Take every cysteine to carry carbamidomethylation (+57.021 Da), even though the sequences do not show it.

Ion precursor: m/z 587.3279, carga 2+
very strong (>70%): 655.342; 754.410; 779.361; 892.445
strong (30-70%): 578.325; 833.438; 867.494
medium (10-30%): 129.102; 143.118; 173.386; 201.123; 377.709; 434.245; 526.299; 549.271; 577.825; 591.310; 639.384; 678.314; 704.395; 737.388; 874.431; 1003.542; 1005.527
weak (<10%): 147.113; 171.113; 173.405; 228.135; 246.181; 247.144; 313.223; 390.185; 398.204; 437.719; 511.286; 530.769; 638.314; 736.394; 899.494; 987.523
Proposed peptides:
1. GIGIELTESVR (prob. 99%)
Modifications: none
Calculated mass: 1172.6401 Da
Backbone bonds with an ion: 5 of 10
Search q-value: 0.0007
Protein: ATP-dependent Clp protease ATP-binding subunit ClpC1 (clpC1, A0A0D8FUM5)
Residues: 757-767
Explained peaks: 143.118 = a2, 171.113 = b2, 228.135 = b3, 578.325 = precursor-H2O++, 591.310 = y5, 704.395 = y6, 833.438 = y7, 1003.542 = y9
Likely interfering peptide: DIKPSNVLLTEDGMVK [z=3] - 147.113 = y1, 246.181 = y2, 434.245 = y4, 549.271 = y5, 655.342 = b6, 678.314 = y6, 754.410 = b7, 779.361 = y7, 867.494 = b8, 892.445 = y8, 1005.527 = y9

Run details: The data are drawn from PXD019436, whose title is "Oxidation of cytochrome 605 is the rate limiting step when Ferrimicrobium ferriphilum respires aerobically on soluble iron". The sample was obtained from Ferrimicrobium acidiphilum DSM 19497. Conditions of this sample: run type: fraction series; strain: DSM 19497; material: cells; fraction: basic reverse phase fraction 08. Peptides were generated by digestion with trypsin. Instrument and fragmentation method: Orbitrap Fusion, HCD.